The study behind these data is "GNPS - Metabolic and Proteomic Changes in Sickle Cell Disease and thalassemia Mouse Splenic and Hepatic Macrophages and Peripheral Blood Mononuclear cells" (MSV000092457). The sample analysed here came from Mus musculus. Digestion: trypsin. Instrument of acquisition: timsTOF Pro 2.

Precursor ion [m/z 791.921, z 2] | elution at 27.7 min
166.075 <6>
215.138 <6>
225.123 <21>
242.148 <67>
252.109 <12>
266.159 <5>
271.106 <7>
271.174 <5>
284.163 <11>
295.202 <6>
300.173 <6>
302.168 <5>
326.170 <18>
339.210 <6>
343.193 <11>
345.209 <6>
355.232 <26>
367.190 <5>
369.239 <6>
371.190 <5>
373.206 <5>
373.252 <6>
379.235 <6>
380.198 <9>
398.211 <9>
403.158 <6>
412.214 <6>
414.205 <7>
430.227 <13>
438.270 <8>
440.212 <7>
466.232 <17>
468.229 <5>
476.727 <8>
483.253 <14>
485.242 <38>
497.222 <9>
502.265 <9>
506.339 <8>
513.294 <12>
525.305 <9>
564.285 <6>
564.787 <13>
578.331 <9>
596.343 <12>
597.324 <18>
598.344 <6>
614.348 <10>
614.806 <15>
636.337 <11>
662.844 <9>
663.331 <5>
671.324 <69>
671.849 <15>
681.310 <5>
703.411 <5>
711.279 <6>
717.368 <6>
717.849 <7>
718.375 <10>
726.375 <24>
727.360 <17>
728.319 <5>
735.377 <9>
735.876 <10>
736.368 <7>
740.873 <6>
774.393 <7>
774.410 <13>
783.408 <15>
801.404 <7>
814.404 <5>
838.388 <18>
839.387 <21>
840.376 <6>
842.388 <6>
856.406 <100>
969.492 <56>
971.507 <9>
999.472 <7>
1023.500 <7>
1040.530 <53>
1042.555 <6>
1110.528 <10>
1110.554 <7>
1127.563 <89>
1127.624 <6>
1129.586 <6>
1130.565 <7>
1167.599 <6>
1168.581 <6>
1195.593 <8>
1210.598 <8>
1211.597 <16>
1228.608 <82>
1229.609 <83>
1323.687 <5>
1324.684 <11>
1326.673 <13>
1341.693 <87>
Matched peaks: 398.211 = y3 +NHK, 485.242 = y4 +S, 671.324 = y5 +W, 856.406 = y7 +GQ, 969.492 = y8 +L, 1040.530 = y9 +A, 1127.563 = y10 +S, 564.285 = y10 2+, 1228.608 = y11 +T, 614.806 = y11 2+, 1341.693 = y12 +L, 735.377 = y13 2+ +Q, 242.148 = b2 +IQ, 355.232 = b3 +L, 614.348 = b6 +TSA, 266.159 = y2-H2O, 468.229 = y4-NH3, 838.388 = y7-H2O, 839.387 = y7-NH3, 476.727 = y8-NH3 2+, 1023.500 = y9-NH3, 1110.528 = y10-NH3, 1210.598 = y11-H2O, 1211.597 = y11-NH3, 1323.687 = y12-H2O, 1324.684 = y12-NH3, 662.844 = y12-NH3 2+, 726.375 = y13-H2O 2+, 225.123 = b2-NH3, 438.270 = b4-H2O, 525.305 = b5-H2O, 596.343 = b6-H2O, 597.324 = b6-NH3, 1167.599 = b11-H2O, 1168.581 = b11-NH3, 783.408 = precursor-NH3 2+, 215.138 = internal LT, 252.109 = internal NH, 302.168 = internal LTS, 373.206 = internal LTSA, 430.227 = internal QLTS, 735.876 = y13 2+ M+1, 1229.609 = y11 M+1
Proposed sequence: IQLTSALGQWSNHK
How sure: very strong
Also possible: n/a
Modifications: none; Matched intensity: 70%; Bonds covered: 10 of 13; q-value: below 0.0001; Species: Mus musculus; Observed mass: 1581.827 Da; Order not shown by the fragments: G8-Q9, N12-K14